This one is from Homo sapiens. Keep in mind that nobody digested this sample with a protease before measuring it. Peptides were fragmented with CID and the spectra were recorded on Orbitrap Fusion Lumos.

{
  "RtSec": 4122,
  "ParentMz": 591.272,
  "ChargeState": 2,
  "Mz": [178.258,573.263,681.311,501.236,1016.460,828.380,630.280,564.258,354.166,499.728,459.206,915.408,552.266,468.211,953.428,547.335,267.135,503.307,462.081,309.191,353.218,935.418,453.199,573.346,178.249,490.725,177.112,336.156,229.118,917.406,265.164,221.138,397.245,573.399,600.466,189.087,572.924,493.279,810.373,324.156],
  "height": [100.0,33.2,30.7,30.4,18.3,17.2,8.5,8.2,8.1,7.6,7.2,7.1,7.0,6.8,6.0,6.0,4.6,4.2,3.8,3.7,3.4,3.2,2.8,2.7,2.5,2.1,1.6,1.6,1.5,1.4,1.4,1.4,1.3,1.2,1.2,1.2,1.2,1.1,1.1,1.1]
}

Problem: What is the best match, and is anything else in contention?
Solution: EVPPEEFSTF, 0.99

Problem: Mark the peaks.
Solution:
267.135,y2
354.166,y3
501.236,y4
630.280,y5
953.428,y8
229.118,b2
552.266,b5
681.311,b6
828.380,b7
915.408,b8
1016.460,b9
336.156,y3-H2O
935.418,y8-H2O
810.373,b7-H2O
189.087,int ST
324.156,int PPE
453.199,int PPEE